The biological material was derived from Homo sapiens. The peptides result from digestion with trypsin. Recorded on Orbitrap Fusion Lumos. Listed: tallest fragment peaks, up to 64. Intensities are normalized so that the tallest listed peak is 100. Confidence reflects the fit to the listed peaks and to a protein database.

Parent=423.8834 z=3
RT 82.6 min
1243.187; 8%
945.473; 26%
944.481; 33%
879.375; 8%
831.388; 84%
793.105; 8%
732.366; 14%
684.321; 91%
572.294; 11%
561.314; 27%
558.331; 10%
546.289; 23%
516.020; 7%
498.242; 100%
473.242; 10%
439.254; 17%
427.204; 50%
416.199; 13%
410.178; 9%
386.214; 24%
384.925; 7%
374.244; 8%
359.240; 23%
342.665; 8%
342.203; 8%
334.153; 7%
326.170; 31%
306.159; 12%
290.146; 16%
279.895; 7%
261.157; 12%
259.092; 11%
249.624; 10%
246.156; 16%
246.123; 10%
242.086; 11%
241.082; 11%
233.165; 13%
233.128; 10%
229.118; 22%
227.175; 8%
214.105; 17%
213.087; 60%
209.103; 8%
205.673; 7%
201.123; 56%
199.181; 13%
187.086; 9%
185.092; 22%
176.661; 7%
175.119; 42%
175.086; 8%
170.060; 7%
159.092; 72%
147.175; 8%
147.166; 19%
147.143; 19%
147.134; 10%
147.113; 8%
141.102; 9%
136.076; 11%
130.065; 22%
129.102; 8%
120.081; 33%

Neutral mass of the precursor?
The value is 1268.628 Da, the product of (m/z − 1.00728) and 3.

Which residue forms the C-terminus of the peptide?
Residue: arginine (R).

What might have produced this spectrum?
PDIIFWAHDR
Reliability: 99%

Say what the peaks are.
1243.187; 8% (?)
945.473; 26% (?)
944.481; 33% (y7)
879.375; 8% (?)
831.388; 84% (y6)
793.105; 8% (?)
732.366; 14% (?)
684.321; 91% (y5)
572.294; 11% (?)
561.314; 27% (?)
558.331; 10% (?)
546.289; 23% (?)
516.020; 7% (?)
498.242; 100% (y4)
473.242; 10% (?)
439.254; 17% (b4)
427.204; 50% (y3)
416.199; 13% (y6^2)
410.178; 9% (y3-NH3)
386.214; 24% (?)
384.925; 7% (?)
374.244; 8% (internal-IIF)
359.240; 23% (?)
342.665; 8% (y5^2)
342.203; 8% (internal-DII)
334.153; 7% (y5-NH3^2)
326.170; 31% (b3)
306.159; 12% (?)
290.146; 16% (y2)
279.895; 7% (?)
261.157; 12% (?)
259.092; 11% (?)
249.624; 10% (y4^2)
246.156; 16% (?)
246.123; 10% (?)
242.086; 11% (?)
241.082; 11% (?)
233.165; 13% (?)
233.128; 10% (?)
229.118; 22% (internal-DI)
227.175; 8% (internal-II)
214.105; 17% (y3^2)
213.087; 60% (b2)
209.103; 8% (internal-AH)
205.673; 7% (?)
201.123; 56% (internal-DI-CO)
199.181; 13% (internal-II-CO)
187.086; 9% (?)
185.092; 22% (a2)
176.661; 7% (?)
175.119; 42% (y1)
175.086; 8% (?)
170.060; 7% (?)
159.092; 72% (imm W)
147.175; 8% (?)
147.166; 19% (?)
147.143; 19% (?)
147.134; 10% (?)
147.113; 8% (?)
141.102; 9% (?)
136.076; 11% (?)
130.065; 22% (?)
129.102; 8% (?)
120.081; 33% (imm F)

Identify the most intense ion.
The ion at m/z 498.242 is y4, corresponding to the last 4 residues (AHDR), charge 1+.

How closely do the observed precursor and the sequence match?
Using the theoretical m/z of 423.8840, one obtains an error of -1.4 ppm.

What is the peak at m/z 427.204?
The peak at m/z 427.204 is y3: the last 3 residues (HDR), charge 1+.